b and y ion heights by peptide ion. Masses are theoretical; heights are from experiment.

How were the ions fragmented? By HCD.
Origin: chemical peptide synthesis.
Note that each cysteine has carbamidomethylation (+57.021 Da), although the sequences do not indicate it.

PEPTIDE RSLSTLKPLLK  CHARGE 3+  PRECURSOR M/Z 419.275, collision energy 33
147.113 999 y(1)
235.670 83 y(4) 2+
244.140 114 b(2)
260.197 438 y(2)
357.224 210 b(3)
373.281 119 y(3)
442.272 231 b(8) 2+
444.257 223 b(4)
450.300 55 y(8) 2+
470.334 821 y(4)
498.814 153 b(9) 2+
545.304 488 b(5)
598.429 211 y(5)
658.388 521 b(6)
711.513 88 y(6)
812.560 50 y(7)

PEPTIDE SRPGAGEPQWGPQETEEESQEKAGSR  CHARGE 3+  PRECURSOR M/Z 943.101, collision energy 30
175.119 111 y(1)
244.140 342 b(2)
262.151 62 y(2)
319.172 263 y(3)
376.688 35 b(8) 2+
388.206 13 y(7) 2+
390.210 393 y(4)
431.723 171 y(8) 2+
440.717 85 b(9) 2+
496.244 75 y(9) 2+
518.305 316 y(5)
526.273 67 b(6)
533.757 88 b(10) 2+
560.765 93 y(10) 2+
562.268 233 b(11) 2+
610.794 99 b(12) 2+
625.286 73 y(11) 2+
647.347 233 y(6)
655.316 999 b(7)
674.823 118 b(13) 2+
675.810 212 y(12) 2+
739.345 200 b(14) 2+
740.332 121 y(13) 2+
752.369 48 b(8)
775.406 165 y(7)
789.868 93 b(15) 2+
804.361 23 y(14) 2+
852.887 557 y(15) 2+
854.390 114 b(16) 2+
862.438 506 y(8)
880.427 932 b(9)
881.398 870 y(16) 2+
918.911 60 b(17) 2+
974.438 264 y(17) 2+
983.432 40 b(18) 2+
991.480 363 y(9)
1026.948 44 b(19) 2+
1066.506 712 b(10)
1086.993 265 y(19) 2+
1090.978 22 b(20) 2+
1120.523 393 y(10)
1123.528 760 b(11)
1155.499 23 b(21) 2+
1249.566 278 y(11)
1255.065 54 b(23) 2+
1292.581 162 y(24) 2+
1348.639 72 b(13)
1350.613 385 y(12)
1477.682 73 b(14)
1479.656 161 y(13)
1704.767 76 y(15)
1761.789 95 y(16)

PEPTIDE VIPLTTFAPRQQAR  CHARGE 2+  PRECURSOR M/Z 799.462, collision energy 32
175.119 133 y(1)
213.160 47 b(2)
246.156 13 y(2)
310.213 20 b(3)
487.270 20 y(8) 2+
502.273 18 y(4)
537.794 31 y(9) 2+
588.318 20 y(10) 2+
693.386 999 y(12) 2+
749.928 59 y(13) 2+
755.427 45 y(6)
973.533 22 y(8)
1074.580 22 y(9)
1175.628 28 y(10)
1385.765 72 y(12)
1423.806 39 b(13)

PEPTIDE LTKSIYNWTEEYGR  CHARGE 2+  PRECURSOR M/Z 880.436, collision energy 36
175.119 176 y(1)
215.139 89 b(2)
232.140 95 y(2)
343.234 107 b(3)
395.204 308 y(3)
430.266 293 b(4)
524.246 239 y(4)
543.350 65 b(5)
653.289 159 y(5)
754.337 404 y(6)
773.370 99 y(12) 2+
940.416 430 y(7)
1054.459 662 y(8)
1217.522 999 y(9)
1330.606 330 y(10)
1417.638 580 y(11)
1545.733 84 y(12)

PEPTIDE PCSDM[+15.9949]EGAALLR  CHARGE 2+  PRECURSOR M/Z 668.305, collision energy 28
175.119 260 y(1)
258.091 953 b(2)
288.203 152 y(2)
345.123 173 b(3)
401.287 151 y(3)
438.734 18 y(8) 2+
460.150 416 b(4)
472.324 204 y(4)
543.361 77 y(5)
600.383 507 y(6)
607.185 58 b(5)
619.779 463 y(11) 2+
729.425 284 y(7)
736.228 123 b(6)
864.286 18 b(8)
876.461 343 y(8)
935.323 80 b(9)
991.488 265 y(9)
1048.407 69 b(10)
1078.520 999 y(10)
1161.491 68 b(11)
1238.550 297 y(11)

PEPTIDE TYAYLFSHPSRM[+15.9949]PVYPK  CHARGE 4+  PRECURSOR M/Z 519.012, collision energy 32
147.113 119 y(1)
244.166 734 y(2)
265.118 500 b(2)
336.155 131 b(3)
407.229 179 y(3)
409.882 53 y(10) 3+
487.915 116 y(12) 3+
525.610 268 y(13) 3+
545.789 364 y(9) 2+
579.964 160 y(14) 3+
603.350 84 y(5)
603.643 170 y(15) 3+
614.319 188 y(10) 2+
657.835 487 y(11) 2+
731.369 999 y(12) 2+
750.385 22 y(6)
787.911 780 y(13) 2+
869.443 141 y(14) 2+
904.961 31 y(15) 2+
1090.571 182 y(9)

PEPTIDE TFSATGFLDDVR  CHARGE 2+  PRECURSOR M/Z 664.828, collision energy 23
175.119 52 y(1)
249.123 816 b(2)
274.187 248 y(2)
336.155 228 b(3)
407.193 101 b(4)
461.735 65 y(8) 2+
497.254 13 y(9) 2+
504.241 159 y(4)
508.240 143 b(5)
540.770 150 y(10) 2+
565.262 39 b(6)
614.304 83 y(11) 2+
617.325 256 y(5)
712.330 42 b(7)
764.394 203 y(6)
821.415 691 y(7)
825.414 24 b(8)
922.463 544 y(8)
940.441 12 b(9)
993.500 242 y(9)
1055.468 42 b(10)
1080.532 999 y(10)
1154.536 11 b(11)
1227.600 5 y(11)

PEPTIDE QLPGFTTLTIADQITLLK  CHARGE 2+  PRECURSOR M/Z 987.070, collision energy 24
147.113 21 y(1)
242.150 91 b(2)
260.197 30 y(2)
339.203 13 b(3)
373.281 12 y(3)
474.329 45 y(4)
543.293 23 b(5)
587.413 9 y(5)
644.340 14 b(6)
715.471 23 y(6)
745.388 10 b(7)
830.498 47 y(7)
858.472 40 b(8)
866.498 999 y(16) 2+
901.535 113 y(8)
923.040 20 y(17) 2+
959.520 12 b(9)
1014.619 72 y(9)
1072.604 8 b(10)
1115.667 170 y(10)
1143.641 7 b(11)
1228.751 64 y(11)
1258.668 8 b(12)
1329.799 68 y(12)
1430.846 84 y(13)
1577.915 7 y(14)
1634.936 20 y(15)
1731.989 120 y(16)

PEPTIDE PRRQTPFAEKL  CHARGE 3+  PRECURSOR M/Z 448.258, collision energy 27
132.102 174 y(1)
260.197 71 y(2)
269.664 15 b(4) 2+
320.188 14 b(5) 2+
442.248 212 b(7) 2+
477.767 235 b(8) 2+
542.288 999 b(9) 2+
606.336 712 b(10) 2+
607.345 123 y(5)
704.398 23 y(6)

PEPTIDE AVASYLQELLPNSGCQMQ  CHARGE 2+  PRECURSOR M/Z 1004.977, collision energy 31
147.076 201 y(1)
171.113 52 b(2)
242.150 70 b(3)
278.117 185 y(2)
406.175 29 y(3)
492.245 71 b(5)
566.206 53 y(4)
605.329 78 b(6)
623.228 38 y(5)
710.260 54 y(6)
733.388 66 b(7)
824.303 24 y(7)
862.430 151 b(8)
921.355 999 y(8)
975.515 123 b(9)
1034.439 125 y(9)
1088.599 58 b(10)